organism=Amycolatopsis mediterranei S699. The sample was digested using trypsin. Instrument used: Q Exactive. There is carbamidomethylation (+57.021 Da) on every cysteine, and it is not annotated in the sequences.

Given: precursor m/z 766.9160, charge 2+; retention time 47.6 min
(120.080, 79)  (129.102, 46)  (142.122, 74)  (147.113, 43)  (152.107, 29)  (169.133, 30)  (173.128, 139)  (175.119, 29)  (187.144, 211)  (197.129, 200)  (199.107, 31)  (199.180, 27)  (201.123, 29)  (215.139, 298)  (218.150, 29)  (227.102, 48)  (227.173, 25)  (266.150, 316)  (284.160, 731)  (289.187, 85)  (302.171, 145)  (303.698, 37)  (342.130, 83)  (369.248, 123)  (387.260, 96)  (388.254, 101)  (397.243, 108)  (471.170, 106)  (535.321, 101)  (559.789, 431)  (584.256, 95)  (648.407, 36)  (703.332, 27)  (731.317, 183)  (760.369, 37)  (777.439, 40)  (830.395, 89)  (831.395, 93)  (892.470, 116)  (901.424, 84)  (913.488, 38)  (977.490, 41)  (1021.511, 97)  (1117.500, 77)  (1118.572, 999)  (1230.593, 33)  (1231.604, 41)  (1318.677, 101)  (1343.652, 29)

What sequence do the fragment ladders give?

The precursor, m/z 766.9160 with charge state 2+, has neutral mass 1531.817 Da.

y series, reading in from the C-terminus, initial value water plus a proton (19.018):
y1 147.113: +128.095 = K
y2 218.150: +71.037 = A
y3 289.187: +71.037 = A
y4 388.254: +99.067 = V
y5 535.321: +147.067 = F
y6 648.407: +113.086 = L/I
y8 892.470: +244.063 = possibly D + E
y9 1021.511: +129.041 = E
y10 1118.572: +97.061 = P
y12 1318.677: +200.105 = possibly L/I + S, or T + V
From the end of the y ladder to the whole peptide (MH+): 214.15 = possibly L/I + T

b series | from N-terminus | start H+ (1.007):
b2 215.139: +214.132 = possibly L/I + T
b3 302.171: +87.032 = S

Given the precursor mass, the b ion at 302.171 and the y ion at 1118.572 break bonds that are 113.09 apart: L/I

Reading, N- to C-terminus: (214.132 Da)SLPE(244.063 Da)LFVAAK (unresolved stretches are given as masses). I and L are not distinguished.

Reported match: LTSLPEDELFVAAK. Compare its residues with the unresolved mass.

LT weighs 214.132, for the gap of 214.132.
DE weighs 244.070, for the gap of 244.063.
Peptide mass: 1531.813 Da (calculated).

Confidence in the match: firm, 99%
Fragment matches:
1118.572	y10
284.160	b3-H2O
559.789	y10++
215.139	b2
187.144	a2
197.129	b2-H2O
302.171	b3
892.470	y8
397.243	b4-H2O
471.170	int PEDE
535.321	y5
1318.677	y12
388.254	y4
1021.511	y9
584.256	int PEDEL
289.187	y3
342.130	int PED
120.080	imm. F
227.102	int PE
129.102	y1-H2O
147.113	y1
648.407	y6
199.107	int PE-CO
218.150	y2
201.123	y2-NH3